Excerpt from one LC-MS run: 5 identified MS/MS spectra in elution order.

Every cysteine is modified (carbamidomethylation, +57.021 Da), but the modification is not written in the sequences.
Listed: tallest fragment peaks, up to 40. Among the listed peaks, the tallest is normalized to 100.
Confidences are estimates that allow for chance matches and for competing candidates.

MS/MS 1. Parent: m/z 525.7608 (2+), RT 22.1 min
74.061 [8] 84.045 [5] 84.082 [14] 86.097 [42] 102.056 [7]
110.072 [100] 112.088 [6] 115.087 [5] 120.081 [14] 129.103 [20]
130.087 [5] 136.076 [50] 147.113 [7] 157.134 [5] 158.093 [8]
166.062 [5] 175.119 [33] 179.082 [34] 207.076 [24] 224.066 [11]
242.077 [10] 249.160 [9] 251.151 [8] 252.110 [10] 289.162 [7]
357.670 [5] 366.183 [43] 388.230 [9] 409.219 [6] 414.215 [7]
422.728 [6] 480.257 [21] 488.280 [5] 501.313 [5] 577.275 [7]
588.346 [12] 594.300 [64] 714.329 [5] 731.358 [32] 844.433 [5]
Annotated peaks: 86.10 immonium L/I | 110.07 immonium H | 112.09 immonium R-NH3 | 136.08 immonium Y | 158.09 y1-NH3 | 175.12 y1 | 179.08 a1 | 207.08 b1 | 251.15 int. LH | 252.11 int. HN | 357.67 y6-NH3++ | 366.18 y6++ | 409.22 y3 | 414.22 y7-NH3++ | 422.73 y7++ | 480.26 y4 | 577.28 y5-NH3 | 594.30 y5 | 714.33 y6-NH3 | 731.36 y6
Peptide matches:
* (carb)-YLHNAYAR (0.99)
Cleavages seen: 6 of 7; Precursor neutral mass: 1049.507 Da

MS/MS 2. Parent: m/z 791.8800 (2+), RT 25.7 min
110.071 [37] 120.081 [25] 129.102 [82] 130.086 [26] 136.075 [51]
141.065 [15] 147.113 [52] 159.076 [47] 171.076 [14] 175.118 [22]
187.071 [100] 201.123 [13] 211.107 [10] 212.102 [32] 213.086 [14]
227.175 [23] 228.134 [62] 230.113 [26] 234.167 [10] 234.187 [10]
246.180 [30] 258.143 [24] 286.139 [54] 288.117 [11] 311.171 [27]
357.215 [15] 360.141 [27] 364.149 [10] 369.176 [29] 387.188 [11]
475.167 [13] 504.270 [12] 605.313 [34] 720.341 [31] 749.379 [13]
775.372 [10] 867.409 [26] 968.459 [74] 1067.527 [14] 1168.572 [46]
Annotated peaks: 120.08 immonium F | 129.10 y1-H2O | 130.09 y1-NH3 | 147.11 y1 | 159.08 a2 | 187.07 b2 | 201.12 int. TV | 246.18 y2 | 258.14 a3 | 286.14 b3 | 357.22 y3-H2O | 360.14 int. TEE | 364.15 int. TFD | 475.17 int. DTEE | 504.27 y4 | 605.31 y5 | 720.34 y6 | 867.41 y7 | 968.46 y8 | 1067.53 y9 | 1168.57 y10
Peptide matches:
* GEVQ(deam)TVTFDTEEVK (0.85)
* GEVQTVTFDTEEVK isolated at M+1 (0.15)
A deamidated peptide is hard to tell from a heavier isotope of the unmodified one.
Cleavages seen: 11 of 13; Precursor neutral mass: 1581.745 Da

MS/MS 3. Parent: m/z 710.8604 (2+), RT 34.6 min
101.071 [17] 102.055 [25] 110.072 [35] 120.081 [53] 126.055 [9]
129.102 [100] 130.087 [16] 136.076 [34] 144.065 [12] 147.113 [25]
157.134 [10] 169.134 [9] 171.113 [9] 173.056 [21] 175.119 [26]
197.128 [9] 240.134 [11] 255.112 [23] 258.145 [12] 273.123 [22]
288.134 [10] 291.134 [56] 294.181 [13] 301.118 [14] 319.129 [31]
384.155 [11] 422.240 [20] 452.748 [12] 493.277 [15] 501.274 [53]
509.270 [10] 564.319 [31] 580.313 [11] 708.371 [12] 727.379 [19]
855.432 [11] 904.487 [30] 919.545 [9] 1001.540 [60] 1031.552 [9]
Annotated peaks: 101.07 immonium Q | 102.06 immonium E | 120.08 immonium F | 129.10 y1-H2O | 130.09 y1-NH3 | 136.08 immonium Y | 144.07 a1 | 147.11 y1 | 169.13 int. PV-CO | 197.13 int. PV | 258.15 y2-NH3 | 291.13 a2 | 294.18 int. PPV | 301.12 b2-H2O | 319.13 b2 | 422.24 int. PPVQ | 452.75 y8++ | 493.28 int. PPVQA | 501.27 y9++ | 509.27 y4 | 580.31 y5 | 708.37 y6 | 904.49 y8 | 1001.54 y9
Peptide matches:
* (ac)-EFTPPVQAAYQK (0.99)
Cleavages seen: 7 of 11; Precursor neutral mass: 1419.706 Da

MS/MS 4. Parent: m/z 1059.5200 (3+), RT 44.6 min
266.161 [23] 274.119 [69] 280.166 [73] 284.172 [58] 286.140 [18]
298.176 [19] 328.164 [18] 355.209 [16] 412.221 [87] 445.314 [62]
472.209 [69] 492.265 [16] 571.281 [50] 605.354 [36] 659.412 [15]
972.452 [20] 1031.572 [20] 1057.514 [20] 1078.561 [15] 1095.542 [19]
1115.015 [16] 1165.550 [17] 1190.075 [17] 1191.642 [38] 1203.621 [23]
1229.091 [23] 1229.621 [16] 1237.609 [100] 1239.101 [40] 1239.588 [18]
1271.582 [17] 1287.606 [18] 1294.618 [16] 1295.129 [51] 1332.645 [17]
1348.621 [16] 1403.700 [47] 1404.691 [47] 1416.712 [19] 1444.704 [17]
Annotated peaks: 274.12 b2-H2O | 280.17 int. PTV-H2O | 286.14 int. PST | 298.18 int. PTV | 412.22 int. PTVN | 445.31 y4 | 571.28 b5-H2O | 659.41 y6 | 1031.57 y9 | 1057.51 y19-H2O++ | 1203.62 y11 | 1229.09 y23-NH3++ | 1237.61 y23++ | 1294.62 y24++ | 1403.70 y13 | 1404.69 y13 13C
Peptide matches:
* (carb)-TFPTVNPSTGEVICQVAEGDKEDVDKAVK (0.90)
Cleavages seen: 7 of 28; Precursor neutral mass: 3175.538 Da

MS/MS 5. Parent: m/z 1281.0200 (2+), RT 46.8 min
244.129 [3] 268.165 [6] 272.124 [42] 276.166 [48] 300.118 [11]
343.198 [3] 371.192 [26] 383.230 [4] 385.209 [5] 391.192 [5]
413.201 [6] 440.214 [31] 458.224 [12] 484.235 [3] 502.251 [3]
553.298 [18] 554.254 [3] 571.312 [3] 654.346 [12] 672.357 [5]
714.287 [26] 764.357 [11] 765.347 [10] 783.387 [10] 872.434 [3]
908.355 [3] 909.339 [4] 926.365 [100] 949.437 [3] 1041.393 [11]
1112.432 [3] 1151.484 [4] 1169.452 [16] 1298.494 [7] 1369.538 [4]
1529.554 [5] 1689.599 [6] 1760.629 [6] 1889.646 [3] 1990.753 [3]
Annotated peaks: 244.13 a2 | 272.12 b2 | 276.17 y2 | 343.20 a3 | 371.19 b3 | 391.19 y3 | 440.21 b4-H2O | 458.22 b4 | 553.30 b5-H2O | 554.25 y4 | 571.31 b5 | 654.35 b6-H2O | 672.36 b6 | 714.29 y5 | 783.39 b7-H2O | 872.43 b8 | 908.36 y7-H2O | 909.34 y7-NH3 | 926.37 y7 | 1041.39 y8 | 1112.43 y9 | 1169.45 y10 | 1298.49 y11 | 1369.54 y12 | 1529.55 y13 | 1689.60 y14 | 1760.63 y15
Peptide matches:
* (carb)-EVVSLTEACCAEGADPDCYDTR (0.99)
Cleavages seen: 18 of 21; Precursor neutral mass: 2560.025 Da

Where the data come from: The sample was sourced from Homo sapiens. The enzyme used for digestion was trypsin. The technique used to fragment the peptides was HCD.